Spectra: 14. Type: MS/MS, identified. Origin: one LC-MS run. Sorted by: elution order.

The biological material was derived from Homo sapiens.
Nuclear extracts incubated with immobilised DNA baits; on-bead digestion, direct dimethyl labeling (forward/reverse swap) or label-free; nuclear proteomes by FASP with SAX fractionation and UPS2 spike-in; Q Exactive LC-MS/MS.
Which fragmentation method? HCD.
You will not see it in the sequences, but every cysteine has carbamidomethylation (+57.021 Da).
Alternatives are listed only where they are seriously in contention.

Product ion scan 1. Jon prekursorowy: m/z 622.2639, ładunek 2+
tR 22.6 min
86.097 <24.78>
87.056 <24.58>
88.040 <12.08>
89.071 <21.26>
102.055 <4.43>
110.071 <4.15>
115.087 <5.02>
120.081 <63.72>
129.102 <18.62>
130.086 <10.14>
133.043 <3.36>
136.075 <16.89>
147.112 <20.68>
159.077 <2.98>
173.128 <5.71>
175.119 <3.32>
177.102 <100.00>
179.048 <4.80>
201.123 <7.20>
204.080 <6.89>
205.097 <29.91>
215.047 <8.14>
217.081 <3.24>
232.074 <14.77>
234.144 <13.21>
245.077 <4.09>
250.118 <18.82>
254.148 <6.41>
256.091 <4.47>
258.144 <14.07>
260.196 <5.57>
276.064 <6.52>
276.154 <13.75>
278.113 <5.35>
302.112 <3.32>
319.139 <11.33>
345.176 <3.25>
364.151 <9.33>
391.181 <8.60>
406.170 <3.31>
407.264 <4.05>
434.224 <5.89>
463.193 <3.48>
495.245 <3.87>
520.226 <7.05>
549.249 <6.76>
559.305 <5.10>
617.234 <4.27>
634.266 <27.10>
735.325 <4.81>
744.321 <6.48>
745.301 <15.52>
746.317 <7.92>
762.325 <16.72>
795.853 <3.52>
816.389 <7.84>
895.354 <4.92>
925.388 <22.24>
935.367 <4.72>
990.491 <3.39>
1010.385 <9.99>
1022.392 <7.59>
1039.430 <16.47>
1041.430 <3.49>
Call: GFNYQNEDEK
Match probability: 99%
Explained peaks:
- immonium N, 87.056
- immonium D, 88.040
- immonium E, 102.055
- immonium F, 120.081
- y1-H2O, 129.102
- y1-NH3, 130.086
- immonium Y, 136.075
- y1, 147.112
- a2, 177.102
- b2, 205.097
- internal ED-CO, 217.081
- internal ED, 245.077
- internal NY-CO, 250.118
- y2-H2O, 258.144
- y2, 276.154
- internal NY, 278.113
- b3-NH3, 302.112
- b3, 319.139
- y3, 391.181
- internal NYQ, 406.170
- y7++, 463.193
- y4, 520.226
- y5-NH3, 617.234
- y5, 634.266
- y6-H2O, 744.321
- y6-NH3, 745.301
- y6, 762.325
- y7, 925.388
- y8, 1039.430

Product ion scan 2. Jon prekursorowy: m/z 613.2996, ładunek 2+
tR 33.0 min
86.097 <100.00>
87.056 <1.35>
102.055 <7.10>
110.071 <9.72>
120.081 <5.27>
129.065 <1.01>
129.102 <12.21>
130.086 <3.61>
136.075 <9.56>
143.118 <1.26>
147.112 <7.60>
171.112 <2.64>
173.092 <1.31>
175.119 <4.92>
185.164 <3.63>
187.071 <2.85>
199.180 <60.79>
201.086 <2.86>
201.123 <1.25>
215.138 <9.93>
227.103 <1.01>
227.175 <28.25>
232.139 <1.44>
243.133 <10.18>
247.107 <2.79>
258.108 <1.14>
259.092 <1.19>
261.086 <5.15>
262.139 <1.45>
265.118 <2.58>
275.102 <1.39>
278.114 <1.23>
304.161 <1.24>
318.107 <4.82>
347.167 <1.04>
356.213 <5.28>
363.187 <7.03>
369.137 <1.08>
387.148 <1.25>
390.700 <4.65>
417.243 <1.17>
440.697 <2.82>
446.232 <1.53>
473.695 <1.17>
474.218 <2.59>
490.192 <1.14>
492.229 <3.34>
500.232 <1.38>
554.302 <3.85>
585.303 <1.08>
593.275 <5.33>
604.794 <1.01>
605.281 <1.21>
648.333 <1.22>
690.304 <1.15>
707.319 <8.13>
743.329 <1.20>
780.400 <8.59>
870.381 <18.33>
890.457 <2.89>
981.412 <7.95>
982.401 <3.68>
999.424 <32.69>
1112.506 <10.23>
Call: ILEYNTETDK
Match probability: 99%
Explained peaks:
- immonium L/I, 86.097
- immonium N, 87.056
- immonium E, 102.055
- y1-H2O, 129.102
- y1-NH3, 130.086
- immonium Y, 136.075
- y1, 147.112
- a2, 199.180
- internal LE-CO, 215.138
- b2, 227.175
- internal LE, 243.133
- y2, 262.139
- internal YN, 278.114
- b3, 356.213
- y3, 363.187
- y4-H2O, 474.218
- y4, 492.229
- y5, 593.275
- y6, 707.319
- y7, 870.381
- y8-H2O, 981.412
- y8-NH3, 982.401
- y8, 999.424
- y9, 1112.506

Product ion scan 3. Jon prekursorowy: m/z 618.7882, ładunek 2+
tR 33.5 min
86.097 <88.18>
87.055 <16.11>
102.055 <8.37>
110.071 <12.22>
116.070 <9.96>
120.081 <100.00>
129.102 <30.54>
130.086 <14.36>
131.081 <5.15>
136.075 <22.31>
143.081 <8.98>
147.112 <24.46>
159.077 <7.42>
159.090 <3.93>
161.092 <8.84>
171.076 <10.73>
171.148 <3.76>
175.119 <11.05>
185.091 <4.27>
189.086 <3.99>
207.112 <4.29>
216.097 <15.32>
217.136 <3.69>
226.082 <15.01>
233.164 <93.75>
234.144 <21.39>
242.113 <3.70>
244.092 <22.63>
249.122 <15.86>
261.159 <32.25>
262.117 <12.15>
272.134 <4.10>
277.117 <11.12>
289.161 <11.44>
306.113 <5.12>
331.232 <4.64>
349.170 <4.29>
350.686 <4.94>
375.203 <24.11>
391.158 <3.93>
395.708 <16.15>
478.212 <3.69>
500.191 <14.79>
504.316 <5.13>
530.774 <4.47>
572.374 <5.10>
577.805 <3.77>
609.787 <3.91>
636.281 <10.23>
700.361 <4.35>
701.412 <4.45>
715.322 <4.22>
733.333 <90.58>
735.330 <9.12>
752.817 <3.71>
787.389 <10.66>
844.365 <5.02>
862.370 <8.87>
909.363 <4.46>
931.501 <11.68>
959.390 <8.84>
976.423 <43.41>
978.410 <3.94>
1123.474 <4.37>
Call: LFNEPSAEDSK
Match probability: 99%
Explained peaks:
- immonium L/I, 86.097
- immonium N, 87.055
- immonium E, 102.055
- immonium F, 120.081
- y1-H2O, 129.102
- y1-NH3, 130.086
- internal SA-CO, 131.081
- y1, 147.112
- internal SA, 159.077
- internal PS, 185.091
- internal NE-CO, 216.097
- internal NE-H2O, 226.082
- a2, 233.164
- y2, 234.144
- internal NE, 244.092
- b2, 261.159
- internal FN, 262.117
- y3, 349.170
- b3, 375.203
- internal FNE, 391.158
- y4, 478.212
- p-H2O++, 609.787
- y6, 636.281
- y7-H2O, 715.322
- y7, 733.333
- y8-H2O, 844.365
- y8, 862.370
- y9-NH3, 959.390
- y9, 976.423
- y10, 1123.474

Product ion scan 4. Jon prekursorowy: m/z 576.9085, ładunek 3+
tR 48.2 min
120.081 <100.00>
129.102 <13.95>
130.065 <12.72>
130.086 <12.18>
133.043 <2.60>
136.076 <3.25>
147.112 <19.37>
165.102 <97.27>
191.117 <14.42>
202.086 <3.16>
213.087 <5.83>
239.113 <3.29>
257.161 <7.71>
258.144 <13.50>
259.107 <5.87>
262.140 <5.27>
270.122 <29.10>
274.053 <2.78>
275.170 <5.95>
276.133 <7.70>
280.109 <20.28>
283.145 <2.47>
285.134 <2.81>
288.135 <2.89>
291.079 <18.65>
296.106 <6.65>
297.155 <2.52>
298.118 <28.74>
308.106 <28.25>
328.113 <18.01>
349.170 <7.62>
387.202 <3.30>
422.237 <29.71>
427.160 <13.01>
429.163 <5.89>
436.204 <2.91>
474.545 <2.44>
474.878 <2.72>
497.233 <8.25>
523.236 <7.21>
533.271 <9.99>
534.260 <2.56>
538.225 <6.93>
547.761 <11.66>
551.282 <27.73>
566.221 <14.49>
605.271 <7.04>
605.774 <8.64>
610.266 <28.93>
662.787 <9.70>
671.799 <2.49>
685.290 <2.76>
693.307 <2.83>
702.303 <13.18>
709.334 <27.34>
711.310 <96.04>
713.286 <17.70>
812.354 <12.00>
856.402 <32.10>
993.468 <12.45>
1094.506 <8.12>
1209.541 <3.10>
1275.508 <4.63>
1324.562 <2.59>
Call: FCPDDTHFVSSSSDK
Match probability: 99%
Explained peaks:
- immonium F, 120.081
- y1-H2O, 129.102
- y1-NH3, 130.086
- immonium C(cam), 133.043
- y1, 147.112
- internal PD, 213.087
- internal TH, 239.113
- y2, 262.140
- a2, 280.109
- internal HF, 285.134
- b2, 308.106
- internal PDD, 328.113
- y3, 349.170
- internal PDDT, 429.163
- y4, 436.204
- y13+++, 474.545
- y13+++ isotope, 474.878
- y9++, 497.233
- y5, 523.236
- y10++, 547.761
- internal PDDTH, 566.221
- y11++, 605.271
- y11++ isotope, 605.774
- y6, 610.266
- y12++, 662.787
- y13-H2O++, 702.303
- y7, 709.334
- y13++, 711.310
- internal PDDTHF, 713.286
- y8, 856.402
- y9, 993.468
- y10, 1094.506
- y11, 1209.541
- b11-H2O, 1275.508
- y12, 1324.562

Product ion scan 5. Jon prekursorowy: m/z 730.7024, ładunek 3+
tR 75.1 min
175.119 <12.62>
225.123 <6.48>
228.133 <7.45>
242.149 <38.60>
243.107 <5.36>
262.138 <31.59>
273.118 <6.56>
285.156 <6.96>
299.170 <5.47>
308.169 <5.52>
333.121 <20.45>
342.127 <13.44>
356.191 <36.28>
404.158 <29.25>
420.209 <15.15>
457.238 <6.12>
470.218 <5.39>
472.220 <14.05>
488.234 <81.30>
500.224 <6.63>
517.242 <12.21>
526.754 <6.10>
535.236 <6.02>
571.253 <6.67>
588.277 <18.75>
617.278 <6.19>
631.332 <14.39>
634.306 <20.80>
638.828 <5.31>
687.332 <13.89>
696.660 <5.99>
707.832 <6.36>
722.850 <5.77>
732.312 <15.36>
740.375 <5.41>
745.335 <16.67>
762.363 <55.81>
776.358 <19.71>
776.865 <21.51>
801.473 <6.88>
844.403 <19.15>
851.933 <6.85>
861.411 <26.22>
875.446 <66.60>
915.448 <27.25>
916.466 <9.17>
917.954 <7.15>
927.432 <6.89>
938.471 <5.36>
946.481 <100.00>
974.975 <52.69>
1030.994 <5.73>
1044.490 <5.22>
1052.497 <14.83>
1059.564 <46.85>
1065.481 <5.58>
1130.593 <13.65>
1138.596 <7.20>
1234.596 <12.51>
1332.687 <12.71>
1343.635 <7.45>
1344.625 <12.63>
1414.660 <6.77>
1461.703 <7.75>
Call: LQNLGIHAGAYHANLEPEDK
Match probability: 99%
Explained peaks:
- b2-NH3, 225.123
- b2, 242.149
- y2, 262.138
- internal NLG, 285.156
- internal ANL, 299.170
- internal GIH, 308.169
- internal PED, 342.127
- b3, 356.191
- y4-H2O, 470.218
- y4, 488.234
- y9++, 526.754
- y5, 617.278
- y13++, 707.832
- y14++, 776.358
- y14++ isotope, 776.865
- y7, 844.403
- b16++, 851.933
- y16++, 861.411
- y8, 915.448
- y17++, 917.954
- y18++, 974.975
- y9, 1052.497
- b11, 1138.596
- y13, 1414.660

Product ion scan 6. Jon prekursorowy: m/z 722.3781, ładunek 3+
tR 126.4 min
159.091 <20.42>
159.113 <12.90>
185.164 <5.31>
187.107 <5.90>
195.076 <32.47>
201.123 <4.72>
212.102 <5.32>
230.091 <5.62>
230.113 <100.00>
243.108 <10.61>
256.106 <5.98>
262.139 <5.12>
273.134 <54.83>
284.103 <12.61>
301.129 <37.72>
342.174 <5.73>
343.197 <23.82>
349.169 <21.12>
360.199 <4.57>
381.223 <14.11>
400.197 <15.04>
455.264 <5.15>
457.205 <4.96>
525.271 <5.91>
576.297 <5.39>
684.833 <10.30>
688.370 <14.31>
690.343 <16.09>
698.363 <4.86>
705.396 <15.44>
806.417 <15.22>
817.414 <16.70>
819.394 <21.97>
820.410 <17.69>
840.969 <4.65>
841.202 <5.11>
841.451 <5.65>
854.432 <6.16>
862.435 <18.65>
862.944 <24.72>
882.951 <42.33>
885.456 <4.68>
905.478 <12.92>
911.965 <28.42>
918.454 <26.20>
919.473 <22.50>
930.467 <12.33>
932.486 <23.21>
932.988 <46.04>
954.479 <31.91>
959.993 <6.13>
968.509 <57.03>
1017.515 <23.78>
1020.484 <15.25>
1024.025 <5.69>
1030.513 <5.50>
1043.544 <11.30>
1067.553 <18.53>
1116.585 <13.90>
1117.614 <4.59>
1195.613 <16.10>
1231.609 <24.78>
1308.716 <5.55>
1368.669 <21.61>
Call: TQLVNQLHDVVVENNLSDK
Match probability: 99%
Explained peaks:
- b2-H2O, 212.102
- b2, 230.113
- y2, 262.139
- internal VNQ, 342.174
- b3, 343.197
- y3, 349.169
- internal VENN, 457.205
- b9++, 525.271
- y5, 576.297
- y12++, 684.833
- y6, 690.343
- y15++, 862.435
- y15++ isotope, 862.944
- y16++, 911.965
- y8, 918.454
- y17-NH3++, 959.993
- y17++, 968.509
- y9, 1017.515
- y18-NH3++, 1024.025
- y10, 1116.585
- y11, 1231.609
- y12, 1368.669

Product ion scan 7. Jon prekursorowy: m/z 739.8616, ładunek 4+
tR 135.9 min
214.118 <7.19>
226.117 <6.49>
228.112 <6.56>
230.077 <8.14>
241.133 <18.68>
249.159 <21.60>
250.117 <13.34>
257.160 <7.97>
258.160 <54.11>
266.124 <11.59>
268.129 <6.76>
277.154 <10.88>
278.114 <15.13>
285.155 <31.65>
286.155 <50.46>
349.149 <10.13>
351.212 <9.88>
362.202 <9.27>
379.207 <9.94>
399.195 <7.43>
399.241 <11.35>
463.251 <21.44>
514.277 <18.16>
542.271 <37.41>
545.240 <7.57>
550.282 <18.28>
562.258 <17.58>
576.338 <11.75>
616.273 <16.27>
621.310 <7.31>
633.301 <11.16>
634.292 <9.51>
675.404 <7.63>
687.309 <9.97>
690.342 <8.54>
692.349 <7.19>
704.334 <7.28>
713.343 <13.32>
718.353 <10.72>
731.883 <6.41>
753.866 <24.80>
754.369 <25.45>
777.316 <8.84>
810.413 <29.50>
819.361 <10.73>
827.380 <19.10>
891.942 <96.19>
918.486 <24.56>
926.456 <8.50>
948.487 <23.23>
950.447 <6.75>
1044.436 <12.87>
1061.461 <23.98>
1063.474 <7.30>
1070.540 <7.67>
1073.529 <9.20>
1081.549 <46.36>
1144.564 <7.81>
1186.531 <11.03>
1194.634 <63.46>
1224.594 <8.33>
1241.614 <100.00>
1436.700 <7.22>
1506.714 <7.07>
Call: NAVNYAADNQIYIAGHPAFVNYSTSQK
Match probability: 99%
Explained peaks:
- internal VN, 214.118
- internal DN, 230.077
- internal IY-CO, 249.159
- internal NY-CO, 250.117
- a3, 257.160
- internal AGH, 266.124
- b3-NH3, 268.129
- internal IY, 277.154
- internal NY, 278.114
- b3, 285.155
- internal NYA, 349.149
- y3, 362.202
- internal IAGH, 379.207
- b4, 399.195
- y4, 463.251
- b5-NH3, 545.240
- y5, 550.282
- b5, 562.258
- b6-NH3, 616.273
- y11++, 621.310
- b6, 633.301
- b7-NH3, 687.309
- b7, 704.334
- y6, 713.343
- y13++, 718.353
- y14++, 753.866
- y14++ isotope, 754.369
- y15++, 810.413
- b8, 819.361
- y7, 827.380
- y16++, 891.942
- y8, 926.456
- y17++, 948.487
- b10-NH3, 1044.436
- b10, 1061.461
- y9, 1073.529
- y10, 1144.564
- y11-NH3, 1224.594
- y11, 1241.614
- y14, 1506.714

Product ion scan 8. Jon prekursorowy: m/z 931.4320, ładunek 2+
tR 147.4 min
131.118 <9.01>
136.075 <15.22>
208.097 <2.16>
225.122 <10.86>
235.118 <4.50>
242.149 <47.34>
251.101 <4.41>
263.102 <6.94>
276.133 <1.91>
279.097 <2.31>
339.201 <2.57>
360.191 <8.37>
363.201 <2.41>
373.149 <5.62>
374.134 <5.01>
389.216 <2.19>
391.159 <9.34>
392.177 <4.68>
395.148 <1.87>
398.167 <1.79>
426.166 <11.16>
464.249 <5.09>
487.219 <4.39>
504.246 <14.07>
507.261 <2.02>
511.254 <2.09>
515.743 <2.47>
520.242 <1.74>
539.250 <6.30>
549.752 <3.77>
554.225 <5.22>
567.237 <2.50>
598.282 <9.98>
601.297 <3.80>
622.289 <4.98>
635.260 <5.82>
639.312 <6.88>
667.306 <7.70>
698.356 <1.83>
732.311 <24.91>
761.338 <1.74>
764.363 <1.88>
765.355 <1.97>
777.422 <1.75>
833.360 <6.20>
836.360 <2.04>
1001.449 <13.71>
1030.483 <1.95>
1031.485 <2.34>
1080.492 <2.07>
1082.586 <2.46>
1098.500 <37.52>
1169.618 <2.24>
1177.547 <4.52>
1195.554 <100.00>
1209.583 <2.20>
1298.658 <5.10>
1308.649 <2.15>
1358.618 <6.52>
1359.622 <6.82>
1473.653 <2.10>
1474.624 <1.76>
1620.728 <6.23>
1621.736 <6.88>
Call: LQFDYPPPATPHCTAF
Match probability: 99%
Explained peaks:
- immonium Y, 136.075
- b2-NH3, 225.122
- internal PH, 235.118
- b2, 242.149
- internal DY-CO, 251.101
- internal FD, 263.102
- internal QF, 276.133
- internal DY, 279.097
- internal PPPA, 363.201
- b3, 389.216
- internal QFD, 391.159
- internal PHC, 395.148
- internal FDY, 426.166
- internal PPPAT, 464.249
- b4-NH3, 487.219
- b4, 504.246
- y10++, 549.752
- internal QFDY, 554.225
- internal PHCTA, 567.237
- y11++, 598.282
- y5, 635.260
- a5, 639.312
- b5, 667.306
- y6, 732.311
- b6, 764.363
- y7, 833.360
- y9, 1001.449
- y10-H2O, 1080.492
- y10, 1098.500
- y11-H2O, 1177.547
- y11, 1195.554
- b11-H2O, 1209.583
- y12, 1358.618
- y12 isotope, 1359.622
- y13, 1473.653
- y14, 1620.728
- y14 isotope, 1621.736

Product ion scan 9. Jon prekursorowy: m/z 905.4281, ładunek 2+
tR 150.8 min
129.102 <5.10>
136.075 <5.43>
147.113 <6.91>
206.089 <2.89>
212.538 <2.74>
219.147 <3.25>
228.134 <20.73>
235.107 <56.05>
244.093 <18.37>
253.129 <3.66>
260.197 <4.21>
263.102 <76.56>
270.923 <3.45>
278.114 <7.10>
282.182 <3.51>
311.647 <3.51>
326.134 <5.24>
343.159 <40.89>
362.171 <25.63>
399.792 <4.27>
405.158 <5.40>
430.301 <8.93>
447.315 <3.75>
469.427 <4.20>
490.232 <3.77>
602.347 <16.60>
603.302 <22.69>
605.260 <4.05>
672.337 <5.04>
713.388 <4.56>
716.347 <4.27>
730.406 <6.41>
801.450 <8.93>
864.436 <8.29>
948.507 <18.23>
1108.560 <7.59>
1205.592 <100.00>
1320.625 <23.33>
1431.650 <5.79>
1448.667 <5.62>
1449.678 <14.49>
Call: DFVQDPCFAQGDGLIK
Match probability: 99%
Explained peaks:
- y1-H2O, 129.102
- y1, 147.113
- internal VQ, 228.134
- a2, 235.107
- internal QD, 244.093
- y2, 260.197
- b2, 263.102
- internal VQD, 343.159
- b3, 362.171
- internal PCF, 405.158
- y4, 430.301
- b4, 490.232
- y6, 602.347
- y11++, 603.302
- b5, 605.260
- y7-NH3, 713.388
- y7, 730.406
- y8, 801.450
- y9, 948.507
- y10, 1108.560
- y11, 1205.592
- y12, 1320.625
- y13-NH3, 1431.650
- y13, 1448.667

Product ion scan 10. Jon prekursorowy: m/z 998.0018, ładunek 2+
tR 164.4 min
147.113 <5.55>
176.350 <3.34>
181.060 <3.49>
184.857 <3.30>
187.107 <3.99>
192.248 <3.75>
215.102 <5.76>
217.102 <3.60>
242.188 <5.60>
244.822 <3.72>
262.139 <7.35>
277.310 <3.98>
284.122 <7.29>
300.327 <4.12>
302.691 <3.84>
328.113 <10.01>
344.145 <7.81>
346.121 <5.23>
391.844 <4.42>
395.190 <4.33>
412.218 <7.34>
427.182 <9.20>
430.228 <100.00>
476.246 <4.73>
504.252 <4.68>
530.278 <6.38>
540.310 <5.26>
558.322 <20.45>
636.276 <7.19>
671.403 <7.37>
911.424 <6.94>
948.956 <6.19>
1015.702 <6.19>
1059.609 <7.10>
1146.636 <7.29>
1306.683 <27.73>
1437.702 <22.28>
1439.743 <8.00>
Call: VDETLMCSFQILKPADK
Match probability: 99%
Explained peaks:
- y1, 147.113
- a2, 187.107
- b2, 215.102
- internal LK, 242.188
- y2, 262.139
- internal PAD, 284.122
- internal DET-H2O, 328.113
- b3, 344.145
- internal DET, 346.121
- y4-H2O, 412.218
- b4-H2O, 427.182
- y4, 430.228
- internal SFQI, 476.246
- y5-H2O, 540.310
- y5, 558.322
- y6, 671.403
- y9, 1059.609
- y10, 1146.636
- y11, 1306.683

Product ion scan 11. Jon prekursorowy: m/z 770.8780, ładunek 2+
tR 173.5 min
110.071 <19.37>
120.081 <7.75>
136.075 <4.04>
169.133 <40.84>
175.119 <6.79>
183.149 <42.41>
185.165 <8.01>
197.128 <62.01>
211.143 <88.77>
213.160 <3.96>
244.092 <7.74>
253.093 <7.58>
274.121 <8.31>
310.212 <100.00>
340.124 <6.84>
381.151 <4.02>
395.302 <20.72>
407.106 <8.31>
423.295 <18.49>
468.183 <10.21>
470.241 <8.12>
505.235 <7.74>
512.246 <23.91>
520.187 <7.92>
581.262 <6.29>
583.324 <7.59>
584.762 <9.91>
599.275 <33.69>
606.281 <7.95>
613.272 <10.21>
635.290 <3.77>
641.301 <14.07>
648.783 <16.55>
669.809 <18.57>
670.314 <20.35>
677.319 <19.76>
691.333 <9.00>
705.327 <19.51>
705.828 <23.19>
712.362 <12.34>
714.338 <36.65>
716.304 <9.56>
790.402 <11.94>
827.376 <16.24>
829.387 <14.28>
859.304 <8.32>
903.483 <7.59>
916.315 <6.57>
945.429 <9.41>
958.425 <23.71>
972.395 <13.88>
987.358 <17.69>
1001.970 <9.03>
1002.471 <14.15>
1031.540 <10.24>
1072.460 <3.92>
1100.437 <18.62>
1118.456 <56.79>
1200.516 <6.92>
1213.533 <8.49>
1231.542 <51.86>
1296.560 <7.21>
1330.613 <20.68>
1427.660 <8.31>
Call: LPVICMDISHDGAL
Match probability: 99%
Explained peaks:
- immonium H, 110.071
- internal PV-CO, 169.133
- a2, 183.149
- internal VI-CO, 185.165
- internal PV, 197.128
- b2, 211.143
- internal VI, 213.160
- internal DGA, 244.092
- internal HD, 253.093
- internal IC, 274.121
- b3, 310.212
- internal SHD, 340.124
- internal HDGA, 381.151
- a4, 395.302
- internal CMD, 407.106
- b4, 423.295
- internal PVIC, 470.241
- y5, 512.246
- internal ICMD, 520.187
- y6-H2O, 581.262
- b5, 583.324
- y6, 599.275
- b11++, 641.301
- b12++, 669.809
- b12++ isotope, 670.314
- b13++, 705.327
- b13++ isotope, 705.828
- y7, 712.362
- y13++, 714.338
- internal PVICMD, 716.304
- b7, 829.387
- y9, 958.425
- y10-H2O, 1100.437
- y10, 1118.456
- y11-H2O, 1213.533
- y11, 1231.542
- y12, 1330.613
- y13, 1427.660

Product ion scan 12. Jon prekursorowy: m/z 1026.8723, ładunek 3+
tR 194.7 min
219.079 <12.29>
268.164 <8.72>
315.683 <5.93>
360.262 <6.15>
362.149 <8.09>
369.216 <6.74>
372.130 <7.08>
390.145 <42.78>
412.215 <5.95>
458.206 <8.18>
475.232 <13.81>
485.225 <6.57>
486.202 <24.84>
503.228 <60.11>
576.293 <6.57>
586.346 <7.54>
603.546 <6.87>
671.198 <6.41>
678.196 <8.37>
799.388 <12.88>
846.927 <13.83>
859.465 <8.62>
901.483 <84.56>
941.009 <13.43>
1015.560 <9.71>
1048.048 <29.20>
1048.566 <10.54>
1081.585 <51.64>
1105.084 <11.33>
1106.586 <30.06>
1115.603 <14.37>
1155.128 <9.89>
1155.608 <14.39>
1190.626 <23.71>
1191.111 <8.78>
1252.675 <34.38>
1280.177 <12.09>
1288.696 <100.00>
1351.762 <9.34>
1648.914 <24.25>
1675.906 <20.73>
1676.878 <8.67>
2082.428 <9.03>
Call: SMGNIPVATLSQGSSPVTVHTLPSGPQLFR
Match probability: 90%
Explained peaks:
- b2, 219.079
- internal PVA, 268.164
- a4, 362.149
- b4-H2O, 372.130
- b4, 390.145
- a5, 475.232
- b5-H2O, 485.225
- b5-NH3, 486.202
- b5, 503.228
- y16-H2O++, 859.465
- y8, 901.483
- y20++, 1048.048
- y10, 1115.603
- y22++, 1155.128
- y23++, 1190.626
- y11, 1252.675
- y25-NH3++, 1280.177
- y25++, 1288.696
- y12, 1351.762
- y15, 1648.914

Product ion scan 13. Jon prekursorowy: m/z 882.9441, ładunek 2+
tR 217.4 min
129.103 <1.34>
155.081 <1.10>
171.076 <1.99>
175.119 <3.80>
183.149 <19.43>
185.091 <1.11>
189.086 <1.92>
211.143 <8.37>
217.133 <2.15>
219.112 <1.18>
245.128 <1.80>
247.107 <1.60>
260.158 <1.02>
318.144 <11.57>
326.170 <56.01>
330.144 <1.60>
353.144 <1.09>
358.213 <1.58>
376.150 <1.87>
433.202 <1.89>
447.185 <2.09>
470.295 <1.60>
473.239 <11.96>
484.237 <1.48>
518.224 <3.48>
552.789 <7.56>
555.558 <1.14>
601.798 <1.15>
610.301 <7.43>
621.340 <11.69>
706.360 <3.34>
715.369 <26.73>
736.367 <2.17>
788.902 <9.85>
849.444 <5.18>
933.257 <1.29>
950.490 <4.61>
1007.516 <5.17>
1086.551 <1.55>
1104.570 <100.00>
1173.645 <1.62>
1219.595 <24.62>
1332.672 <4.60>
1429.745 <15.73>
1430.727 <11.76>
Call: STFPIDPGTLDTMLTR
Match probability: 99%
Explained peaks:
- internal PG, 155.081
- b2-H2O, 171.076
- y1, 175.119
- internal PI-CO, 183.149
- b2, 189.086
- internal PI, 211.143
- internal FP-CO, 217.133
- internal FP, 245.128
- b3-H2O, 318.144
- internal PID, 326.170
- internal FPI, 358.213
- b4, 433.202
- internal FPID, 473.239
- internal PGTLD, 484.237
- y10++, 552.789
- y11++, 610.301
- y5, 621.340
- y13-H2O++, 706.360
- y13++, 715.369
- y6, 736.367
- y14++, 788.902
- y7, 849.444
- y8, 950.490
- y9, 1007.516
- y10-H2O, 1086.551
- y10, 1104.570
- y11, 1219.595
- y12, 1332.672
- y13, 1429.745

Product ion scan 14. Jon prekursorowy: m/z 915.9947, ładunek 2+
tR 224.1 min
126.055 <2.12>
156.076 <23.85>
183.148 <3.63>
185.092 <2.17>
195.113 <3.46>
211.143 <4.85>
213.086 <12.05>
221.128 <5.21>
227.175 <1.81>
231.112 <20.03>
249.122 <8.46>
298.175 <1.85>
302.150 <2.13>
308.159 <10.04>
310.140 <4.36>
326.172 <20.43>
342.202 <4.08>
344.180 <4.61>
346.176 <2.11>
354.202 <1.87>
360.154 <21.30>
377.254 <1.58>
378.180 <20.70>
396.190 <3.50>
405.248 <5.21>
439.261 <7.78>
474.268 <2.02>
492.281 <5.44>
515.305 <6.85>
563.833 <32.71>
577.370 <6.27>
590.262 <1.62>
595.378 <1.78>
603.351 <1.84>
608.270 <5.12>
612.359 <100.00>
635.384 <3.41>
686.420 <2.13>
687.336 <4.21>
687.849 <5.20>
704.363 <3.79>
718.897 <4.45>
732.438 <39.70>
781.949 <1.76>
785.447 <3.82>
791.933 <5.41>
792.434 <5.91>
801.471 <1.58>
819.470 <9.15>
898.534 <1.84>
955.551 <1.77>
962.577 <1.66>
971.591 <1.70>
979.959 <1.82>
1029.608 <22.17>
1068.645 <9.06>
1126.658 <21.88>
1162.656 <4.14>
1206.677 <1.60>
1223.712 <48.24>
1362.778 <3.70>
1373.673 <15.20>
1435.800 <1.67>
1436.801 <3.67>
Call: FTFPDPPPLSPPVLGLH
Match probability: 99%
Explained peaks:
- y1, 156.076
- internal PL-CO, 183.148
- internal SP, 185.092
- internal PP, 195.113
- internal PL, 211.143
- internal PD, 213.086
- a2, 221.128
- b2-H2O, 231.112
- b2, 249.122
- internal PLS, 298.175
- internal PDP, 310.140
- internal TFP, 346.176
- internal FPD, 360.154
- b3-H2O, 378.180
- b3, 396.190
- internal PPPL, 405.248
- y4, 439.261
- internal PPPLS, 492.281
- y10++, 515.305
- y11++, 563.833
- internal PPVLGL, 577.370
- b5-H2O, 590.262
- y12-H2O++, 603.351
- b5, 608.270
- y12++, 612.359
- y6, 635.384
- y7, 732.438
- y15++, 791.933
- y15++ isotope, 792.434
- y8, 819.470
- y10, 1029.608
- y11, 1126.658
- y12, 1223.712
- y14, 1435.800